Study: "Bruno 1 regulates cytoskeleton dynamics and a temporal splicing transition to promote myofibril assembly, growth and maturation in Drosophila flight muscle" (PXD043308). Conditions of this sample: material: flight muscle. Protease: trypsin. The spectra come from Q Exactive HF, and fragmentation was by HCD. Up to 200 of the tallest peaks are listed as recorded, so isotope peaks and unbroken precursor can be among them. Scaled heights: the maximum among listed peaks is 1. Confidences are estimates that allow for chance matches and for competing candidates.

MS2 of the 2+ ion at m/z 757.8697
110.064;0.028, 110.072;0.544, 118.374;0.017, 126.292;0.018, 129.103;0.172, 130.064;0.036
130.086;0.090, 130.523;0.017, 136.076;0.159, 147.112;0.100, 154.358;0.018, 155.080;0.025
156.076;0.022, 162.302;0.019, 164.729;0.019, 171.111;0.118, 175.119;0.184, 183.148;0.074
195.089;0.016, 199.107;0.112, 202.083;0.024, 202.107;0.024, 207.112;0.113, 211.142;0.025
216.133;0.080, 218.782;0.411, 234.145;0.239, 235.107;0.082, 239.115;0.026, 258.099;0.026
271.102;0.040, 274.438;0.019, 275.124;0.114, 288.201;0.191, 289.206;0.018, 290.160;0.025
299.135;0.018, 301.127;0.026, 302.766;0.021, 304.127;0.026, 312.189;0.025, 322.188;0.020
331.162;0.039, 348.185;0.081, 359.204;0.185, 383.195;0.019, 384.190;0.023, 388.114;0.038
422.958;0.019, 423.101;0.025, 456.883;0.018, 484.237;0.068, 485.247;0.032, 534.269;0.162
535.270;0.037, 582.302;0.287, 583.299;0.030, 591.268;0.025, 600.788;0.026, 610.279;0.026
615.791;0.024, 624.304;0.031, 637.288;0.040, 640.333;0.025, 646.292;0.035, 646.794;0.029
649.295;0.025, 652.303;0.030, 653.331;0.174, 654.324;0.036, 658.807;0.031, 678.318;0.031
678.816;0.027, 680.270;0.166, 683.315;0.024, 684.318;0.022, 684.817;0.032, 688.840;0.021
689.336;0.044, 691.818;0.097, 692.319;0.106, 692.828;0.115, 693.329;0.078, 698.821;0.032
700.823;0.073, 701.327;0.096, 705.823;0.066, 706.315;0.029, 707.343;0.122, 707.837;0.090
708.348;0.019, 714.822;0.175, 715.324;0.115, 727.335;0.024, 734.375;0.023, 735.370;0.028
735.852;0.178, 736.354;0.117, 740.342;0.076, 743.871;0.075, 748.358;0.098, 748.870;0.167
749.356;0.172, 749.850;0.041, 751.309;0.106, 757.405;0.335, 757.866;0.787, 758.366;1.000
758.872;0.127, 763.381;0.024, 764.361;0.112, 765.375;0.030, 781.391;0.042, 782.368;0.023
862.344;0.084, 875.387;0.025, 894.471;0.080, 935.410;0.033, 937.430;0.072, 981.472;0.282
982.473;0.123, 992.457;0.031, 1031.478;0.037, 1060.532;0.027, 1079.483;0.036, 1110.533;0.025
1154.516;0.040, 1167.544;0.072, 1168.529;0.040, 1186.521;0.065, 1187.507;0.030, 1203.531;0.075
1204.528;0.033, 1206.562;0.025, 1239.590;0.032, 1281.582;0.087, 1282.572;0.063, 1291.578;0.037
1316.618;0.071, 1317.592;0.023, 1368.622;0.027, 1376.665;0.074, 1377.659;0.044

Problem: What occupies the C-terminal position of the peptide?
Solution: K = lysine.

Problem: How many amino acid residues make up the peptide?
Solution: 13 residues long.

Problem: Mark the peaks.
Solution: 147.11: y1, 234.15: y2, 348.19: y3, 534.27: y4, 649.30: y5, 875.39: y7, 1031.48: y8, 1203.53: y10, 1316.62: y11, 658.81: y11^2, 707.34: y12^2, 199.11: b2, 312.19: b3, 484.24: b5, 640.33: b6, 981.47: b9, 1167.54: b10, 1281.58: b11, 1368.62: b12, 684.82: b12^2, 129.10: y1-18, 130.09: y1-17, 216.13: y2-18, 331.16: y3-17, 1186.52: y10-17, 698.82: y12-17^2, 171.11: a2, 748.87: parent-18^2, 749.36: parent-17^2, 757.87: parent^2, 535.27: y4+i, 749.85: parent-17^2+i, 758.37: parent^2+i, 758.87: parent^2+2i, 982.47: b9+i, 1204.53: y10+i

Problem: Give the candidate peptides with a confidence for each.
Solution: TPIGDRPEDWNSK, 99%

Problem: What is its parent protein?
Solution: Distal membrane arm assembly component 2 (Dmac2, Q9VPC1), residues 59 to 71.

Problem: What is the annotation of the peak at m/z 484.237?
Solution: m/z 484.237: b5, the first 5 residues (TPIGD), charge 1+.

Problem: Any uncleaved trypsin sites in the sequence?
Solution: Missed cleavages: none.